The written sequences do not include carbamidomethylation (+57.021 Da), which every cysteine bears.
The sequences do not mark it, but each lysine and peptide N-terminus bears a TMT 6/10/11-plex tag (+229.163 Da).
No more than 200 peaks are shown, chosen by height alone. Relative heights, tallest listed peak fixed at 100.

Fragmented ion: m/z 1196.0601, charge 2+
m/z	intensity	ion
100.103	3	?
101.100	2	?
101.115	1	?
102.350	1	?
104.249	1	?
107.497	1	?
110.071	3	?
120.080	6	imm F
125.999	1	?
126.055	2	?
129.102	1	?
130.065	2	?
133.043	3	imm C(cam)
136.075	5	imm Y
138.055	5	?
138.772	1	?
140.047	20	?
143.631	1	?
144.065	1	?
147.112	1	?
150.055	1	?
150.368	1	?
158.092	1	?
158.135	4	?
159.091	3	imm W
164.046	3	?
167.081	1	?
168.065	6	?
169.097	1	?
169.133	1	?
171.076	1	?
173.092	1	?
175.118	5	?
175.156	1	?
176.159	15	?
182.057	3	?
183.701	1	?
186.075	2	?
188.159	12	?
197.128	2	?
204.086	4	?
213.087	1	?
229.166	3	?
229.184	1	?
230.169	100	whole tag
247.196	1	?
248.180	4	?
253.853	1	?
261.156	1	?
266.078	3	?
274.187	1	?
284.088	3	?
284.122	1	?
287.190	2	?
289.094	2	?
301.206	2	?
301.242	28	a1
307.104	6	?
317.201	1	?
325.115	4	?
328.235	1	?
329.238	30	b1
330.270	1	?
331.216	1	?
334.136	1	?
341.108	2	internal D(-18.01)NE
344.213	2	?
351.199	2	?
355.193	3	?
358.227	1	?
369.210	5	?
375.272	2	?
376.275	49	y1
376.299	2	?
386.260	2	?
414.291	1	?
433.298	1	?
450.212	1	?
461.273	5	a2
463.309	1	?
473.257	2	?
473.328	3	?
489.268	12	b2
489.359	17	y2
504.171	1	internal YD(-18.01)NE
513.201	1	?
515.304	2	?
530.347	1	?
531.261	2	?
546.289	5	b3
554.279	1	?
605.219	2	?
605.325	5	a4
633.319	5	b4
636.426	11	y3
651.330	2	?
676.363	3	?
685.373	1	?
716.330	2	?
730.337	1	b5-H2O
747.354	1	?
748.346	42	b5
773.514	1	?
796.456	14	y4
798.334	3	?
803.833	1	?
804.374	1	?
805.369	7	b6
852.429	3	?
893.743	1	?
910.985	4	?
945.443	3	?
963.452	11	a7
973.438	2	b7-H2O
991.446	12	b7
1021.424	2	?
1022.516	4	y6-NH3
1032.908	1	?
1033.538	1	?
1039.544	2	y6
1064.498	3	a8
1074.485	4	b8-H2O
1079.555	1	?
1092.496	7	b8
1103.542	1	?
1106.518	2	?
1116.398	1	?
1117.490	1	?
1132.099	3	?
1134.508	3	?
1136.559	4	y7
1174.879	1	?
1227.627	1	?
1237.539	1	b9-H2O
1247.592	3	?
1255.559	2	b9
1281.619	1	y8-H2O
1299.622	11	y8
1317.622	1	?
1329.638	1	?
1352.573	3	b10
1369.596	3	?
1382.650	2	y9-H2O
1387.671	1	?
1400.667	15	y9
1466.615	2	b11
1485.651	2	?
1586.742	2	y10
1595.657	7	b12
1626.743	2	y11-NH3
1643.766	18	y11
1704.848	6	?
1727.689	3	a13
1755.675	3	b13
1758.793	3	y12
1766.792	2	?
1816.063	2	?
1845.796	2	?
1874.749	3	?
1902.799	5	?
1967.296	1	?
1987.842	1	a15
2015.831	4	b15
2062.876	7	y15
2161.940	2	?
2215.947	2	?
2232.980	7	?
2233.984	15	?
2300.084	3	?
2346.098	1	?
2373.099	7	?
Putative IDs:
- VCGSDGWTYD(-18.01)NECFLK - fairly high
PTMs: dehydration on D10 | Chemical formula: C100[13C]8H157N23[15N]2O32S2 | Theoretical neutral mass: 2390.1077 Da | Matched intensity: 62% | Neutral mass: 2390.106 Da | Residues the ladder does not order: none

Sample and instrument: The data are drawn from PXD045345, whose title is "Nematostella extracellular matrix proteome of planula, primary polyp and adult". Sample from Nematostella vectensis. Sample details: material: decellularized mesoglea (extracellular matrix). Proteins were subjected to digestion with trypsin. What were the spectra measured on? Q Exactive.